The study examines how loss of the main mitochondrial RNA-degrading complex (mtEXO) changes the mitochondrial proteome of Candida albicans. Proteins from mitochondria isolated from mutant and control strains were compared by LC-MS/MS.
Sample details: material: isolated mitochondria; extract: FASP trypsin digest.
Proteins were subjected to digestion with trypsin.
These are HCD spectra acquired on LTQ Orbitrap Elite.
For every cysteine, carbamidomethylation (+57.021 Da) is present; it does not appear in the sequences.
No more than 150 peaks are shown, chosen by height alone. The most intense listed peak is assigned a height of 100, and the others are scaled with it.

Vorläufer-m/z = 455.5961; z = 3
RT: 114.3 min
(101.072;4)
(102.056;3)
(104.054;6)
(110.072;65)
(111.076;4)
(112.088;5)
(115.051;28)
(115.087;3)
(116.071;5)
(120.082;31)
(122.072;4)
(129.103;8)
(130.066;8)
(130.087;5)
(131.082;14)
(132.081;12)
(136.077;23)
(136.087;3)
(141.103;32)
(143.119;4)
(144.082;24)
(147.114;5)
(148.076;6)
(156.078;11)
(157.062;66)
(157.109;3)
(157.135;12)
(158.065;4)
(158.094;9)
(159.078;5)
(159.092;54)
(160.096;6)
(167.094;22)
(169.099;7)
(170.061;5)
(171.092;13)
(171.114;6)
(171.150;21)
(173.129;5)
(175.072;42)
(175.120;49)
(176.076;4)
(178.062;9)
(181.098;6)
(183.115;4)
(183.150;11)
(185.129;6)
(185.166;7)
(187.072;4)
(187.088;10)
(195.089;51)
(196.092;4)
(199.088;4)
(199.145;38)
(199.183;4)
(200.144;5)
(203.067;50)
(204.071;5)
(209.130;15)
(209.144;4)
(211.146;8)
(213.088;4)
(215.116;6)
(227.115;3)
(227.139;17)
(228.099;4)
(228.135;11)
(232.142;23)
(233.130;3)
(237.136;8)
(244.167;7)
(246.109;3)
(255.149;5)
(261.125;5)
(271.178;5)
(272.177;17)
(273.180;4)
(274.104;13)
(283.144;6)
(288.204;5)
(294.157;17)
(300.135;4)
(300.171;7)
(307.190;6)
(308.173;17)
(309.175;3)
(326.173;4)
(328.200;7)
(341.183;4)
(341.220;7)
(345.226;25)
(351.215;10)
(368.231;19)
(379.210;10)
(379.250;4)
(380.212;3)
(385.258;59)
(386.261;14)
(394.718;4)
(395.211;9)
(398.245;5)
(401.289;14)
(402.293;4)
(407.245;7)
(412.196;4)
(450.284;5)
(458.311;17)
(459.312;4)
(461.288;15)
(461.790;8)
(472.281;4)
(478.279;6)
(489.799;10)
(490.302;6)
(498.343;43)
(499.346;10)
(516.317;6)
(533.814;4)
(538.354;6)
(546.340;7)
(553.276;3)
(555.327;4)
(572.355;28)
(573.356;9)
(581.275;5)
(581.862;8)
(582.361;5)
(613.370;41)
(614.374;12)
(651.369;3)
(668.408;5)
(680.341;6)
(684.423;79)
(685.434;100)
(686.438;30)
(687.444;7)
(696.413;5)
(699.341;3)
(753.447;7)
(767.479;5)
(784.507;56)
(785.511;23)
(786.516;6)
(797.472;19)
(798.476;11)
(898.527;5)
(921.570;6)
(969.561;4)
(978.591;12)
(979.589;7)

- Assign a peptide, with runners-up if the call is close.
  SDALGHVLNLIGR (confidence 99%)

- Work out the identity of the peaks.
  - 110.072: immonium H
- 111.076: immonium H isotope
- 112.088: immonium R-NH3
- 157.109: y1-H2O
- 158.094: y1-NH3
- 175.072: a2
- 175.120: y1
- 176.076: a2 isotope
- 203.067: b2
- 204.071: b2 isotope
- 215.116: y2-NH3
- 232.142: y2
- 246.109: a3
- 274.104: b3
- 294.157: int. GHV
- 308.173: int. LGH
- 309.175: int. LGH isotope
- 328.200: y3-NH3
- 341.220: int. LNL
- 345.226: y3
- 379.210: int. ALGH
- 380.212: int. ALGH isotope
- 398.245: int. NLIG
- 407.245: int. LGHV
- 458.311: y4
- 459.312: y4 isotope
- 461.288: y8++
- 461.790: y8++ isotope
- 489.799: y9++
- 490.302: y9++ isotope
- 546.340: y10++
- 553.276: a6
- 555.327: y5-NH3
- 572.355: y5
- 573.356: y5 isotope
- 581.275: b6
- 581.862: y11++
- 582.361: y11++ isotope
- 668.408: y6-NH3
- 680.341: b7
- 685.434: y6
- 686.438: y6 isotope
- 687.444: y6 2nd isotope
- 767.479: y7-NH3
- 784.507: y7
- 785.511: y7 isotope
- 786.516: y7 2nd isotope
- 921.570: y8
- 978.591: y9
- 979.589: y9 isotope

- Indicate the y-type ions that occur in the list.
  y1, y2, y3, y4, y5, y6, y7, y8, y9, y10 and y11.

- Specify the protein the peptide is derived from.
  Phosphatidate phosphatase (SMP2, Q5ALW4), residues 342 to 354.

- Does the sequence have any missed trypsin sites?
  Missed sites: 0.